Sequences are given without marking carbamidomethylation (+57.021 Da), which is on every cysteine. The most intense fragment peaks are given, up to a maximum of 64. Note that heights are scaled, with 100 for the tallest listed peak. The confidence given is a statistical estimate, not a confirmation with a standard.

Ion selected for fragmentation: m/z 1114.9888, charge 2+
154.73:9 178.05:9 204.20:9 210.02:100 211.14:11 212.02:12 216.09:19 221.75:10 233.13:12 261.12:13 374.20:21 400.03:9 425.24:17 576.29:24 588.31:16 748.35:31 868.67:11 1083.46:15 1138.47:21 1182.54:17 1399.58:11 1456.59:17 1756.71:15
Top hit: YPLVDGQGNFGSMDGDGAAAMR
ID confidence: 90%
Mods: none | Formula: C93H141N27O33S2 | Calculated mass: 2227.9627 Da | Precursor mass error: +0.2 ppm | Matched intensity: 46% | Residues whose order the peaks leave open: Y1-P2, G6-Q7, N9-F10, G11-D14, G15-D16, G17-R22
Annotation:
ion	m/z
y_8	748.35
y_6	576.29
b_3	374.20
y_12	1138.47
internal PLVD	425.24
y_15	1456.59
b_5	588.31
y_18	1756.71
b_2	261.12
a_2	233.13
y_14	1399.58

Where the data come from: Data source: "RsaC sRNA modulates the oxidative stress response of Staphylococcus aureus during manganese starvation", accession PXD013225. Organism: Staphylococcus aureus. The study examines how the atypical small RNA RsaC of Staphylococcus aureus controls the oxidative stress response, manganese import and nutritional immunity. Label-free proteomics compared cytoplasmic proteins of tested strains grown for 6 h in BHI or in manganese-depleted (chelex-treated) BHI with or without added MnCl2. Sample conditions: material: cytoplasmic proteins; method: label-free nanoLC-MS/MS. Proteins were proteolysed with trypsin.